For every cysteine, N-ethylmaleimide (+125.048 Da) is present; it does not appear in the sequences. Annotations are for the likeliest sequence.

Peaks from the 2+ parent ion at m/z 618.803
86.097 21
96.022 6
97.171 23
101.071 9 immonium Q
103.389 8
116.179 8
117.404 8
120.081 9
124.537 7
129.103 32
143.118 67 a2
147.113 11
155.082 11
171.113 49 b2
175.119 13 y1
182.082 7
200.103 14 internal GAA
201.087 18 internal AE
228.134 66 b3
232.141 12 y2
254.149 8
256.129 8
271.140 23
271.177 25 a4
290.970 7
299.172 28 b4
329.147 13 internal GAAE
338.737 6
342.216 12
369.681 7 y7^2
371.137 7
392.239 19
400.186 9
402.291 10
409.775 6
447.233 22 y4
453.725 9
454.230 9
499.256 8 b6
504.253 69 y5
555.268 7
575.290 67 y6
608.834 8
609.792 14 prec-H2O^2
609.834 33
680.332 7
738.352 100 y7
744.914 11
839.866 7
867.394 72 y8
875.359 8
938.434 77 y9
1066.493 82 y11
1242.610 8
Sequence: AVGAAEYAGSQGR 99%
Modified residues: none
Bond coverage: 10 of 12
From protein: Probable ATP-dependent RNA helicase kurz (kz, O46072)
Location: 879-891
Order taken from the database: A1-V2, S10-Q11

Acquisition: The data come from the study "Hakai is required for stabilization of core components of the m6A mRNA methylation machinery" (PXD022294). Species of origin: Drosophila melanogaster. The study asks how the E3 ubiquitin ligase Hakai contributes to the m6A mRNA methyltransferase complex in Drosophila S2R+ cells. Proteome analyses compared Hakai-depleted cells with lacZ dsRNA control cells using SILAC forward and reverse label swaps, and label-free proteomes were acquired for control knockdowns. Recorded for this sample: strain: S2R+; material: cells; genotype: control knockdown (lacZ dsRNA). Protein digestion was performed with trypsin. MS/MS on Q Exactive Plus, fragmentation by HCD.